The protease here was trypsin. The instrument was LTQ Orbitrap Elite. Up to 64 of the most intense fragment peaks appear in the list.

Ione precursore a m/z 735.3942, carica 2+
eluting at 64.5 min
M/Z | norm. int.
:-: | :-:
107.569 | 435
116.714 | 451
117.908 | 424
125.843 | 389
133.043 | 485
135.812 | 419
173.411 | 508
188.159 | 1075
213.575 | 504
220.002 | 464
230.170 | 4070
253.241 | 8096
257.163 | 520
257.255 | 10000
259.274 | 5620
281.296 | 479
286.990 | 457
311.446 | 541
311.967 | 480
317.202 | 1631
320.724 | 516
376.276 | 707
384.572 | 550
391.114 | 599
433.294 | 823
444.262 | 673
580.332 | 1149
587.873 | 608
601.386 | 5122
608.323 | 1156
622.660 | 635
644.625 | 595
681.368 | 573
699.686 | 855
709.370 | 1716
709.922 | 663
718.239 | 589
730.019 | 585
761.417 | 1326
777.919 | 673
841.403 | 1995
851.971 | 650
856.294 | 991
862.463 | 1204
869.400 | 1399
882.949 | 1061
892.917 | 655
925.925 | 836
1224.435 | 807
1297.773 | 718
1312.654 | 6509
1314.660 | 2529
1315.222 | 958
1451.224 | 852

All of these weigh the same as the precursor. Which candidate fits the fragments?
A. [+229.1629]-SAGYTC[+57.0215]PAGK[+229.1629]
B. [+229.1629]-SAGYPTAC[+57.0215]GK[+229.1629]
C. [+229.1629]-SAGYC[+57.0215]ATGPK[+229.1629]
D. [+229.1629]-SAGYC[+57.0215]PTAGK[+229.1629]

A, i.e. [+229.1629]-SAGYTC[+57.0215]PAGK[+229.1629].

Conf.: almost certain
Annotated peaks: imm C(cam) = 133.043 | whole tag = 230.170 | b1 = 317.202 | y1 = 376.276 | y2 = 433.294 | a4 = 580.332 | y4 = 601.386 | b4 = 608.323 | b5 = 709.370 | y5 = 761.417 | a6 = 841.403 | y6 = 862.463 | b6 = 869.400